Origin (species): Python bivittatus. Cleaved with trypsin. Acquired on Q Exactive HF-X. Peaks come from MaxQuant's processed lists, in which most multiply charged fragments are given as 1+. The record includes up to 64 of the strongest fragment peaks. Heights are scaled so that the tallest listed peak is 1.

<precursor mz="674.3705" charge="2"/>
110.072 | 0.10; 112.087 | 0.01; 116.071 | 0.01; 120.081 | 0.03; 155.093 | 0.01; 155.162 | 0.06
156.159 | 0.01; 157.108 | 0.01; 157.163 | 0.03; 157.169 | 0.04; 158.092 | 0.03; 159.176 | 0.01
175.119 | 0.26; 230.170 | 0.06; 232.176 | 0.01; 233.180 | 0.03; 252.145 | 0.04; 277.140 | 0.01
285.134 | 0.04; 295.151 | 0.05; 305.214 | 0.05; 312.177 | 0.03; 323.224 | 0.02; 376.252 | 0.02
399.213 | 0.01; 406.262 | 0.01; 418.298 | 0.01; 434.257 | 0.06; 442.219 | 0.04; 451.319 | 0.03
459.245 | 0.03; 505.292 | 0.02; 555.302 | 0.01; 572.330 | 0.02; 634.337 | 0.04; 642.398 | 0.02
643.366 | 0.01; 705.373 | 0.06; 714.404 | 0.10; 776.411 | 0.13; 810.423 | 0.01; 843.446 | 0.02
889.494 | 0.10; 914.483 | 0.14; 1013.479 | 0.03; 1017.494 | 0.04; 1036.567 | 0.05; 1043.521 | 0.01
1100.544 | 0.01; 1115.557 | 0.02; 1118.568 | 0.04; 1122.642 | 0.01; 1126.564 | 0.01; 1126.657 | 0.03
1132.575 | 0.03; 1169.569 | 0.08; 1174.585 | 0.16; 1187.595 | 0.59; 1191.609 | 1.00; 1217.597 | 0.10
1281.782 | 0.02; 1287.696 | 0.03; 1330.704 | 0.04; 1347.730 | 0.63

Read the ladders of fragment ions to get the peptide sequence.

For the precursor at m/z 674.3705 in charge state 2+, the neutral mass is 1346.726 Da.

Take water plus a proton (19.018) as the start and read the y series from the C-terminus:
y1 175.119: +156.101 = R
y2 312.177: +137.058 = H
y3 459.245: +147.068 = F
y4 572.330: +113.085 = L/I
y5 643.366: +71.036 = A
y6 714.404: +71.038 = A
y7 843.446: +129.042 = E
y8 914.483: +71.037 = A
Interval from the last y ion to the full peptide (MH+): 433.25 = E with the terminal +304.21

b-ion ladder, read starting at the N-terminus, from a single proton (1.007):
b1 434.257: +433.250 = E with the terminal +304.21
b2 505.292: +71.035 = A
b3 634.337: +129.045 = E
b4 705.373: +71.036 = A
b5 776.411: +71.038 = A
b6 889.494: +113.083 = L/I
b7 1036.567: +147.073 = F
From the last b ion up to MH+ less water: 293.16 = a gap that may be H + R (this step gives no order)

matched_peptide = (tmtpro)-EAEAAIFHR; calculated_mass = 1346.727 Da. These steps cannot tell L from I.

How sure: confident, 99%
Explained peaks: 1347.730 prec+, 175.119 y1+, 914.483 y8+, 776.411 b5+, 889.494 b6+, 110.072 immonium H, 714.404 y6+, 705.373 b4+, 434.257 b1+, 305.214 cleaved tag, 295.151 y2-NH3+, 1036.567 b7+, 634.337 b3+, 442.219 y3-NH3+, 312.177 y2+, 158.092 y1-NH3+, 459.245 y3+, 120.081 immonium F, 843.446 y7+, 505.292 b2+, 572.330 y4+, 555.302 y4-NH3+, 406.262 a1+, 643.366 y5+, 157.108 y1-H2O+, 112.087 immonium R-NH3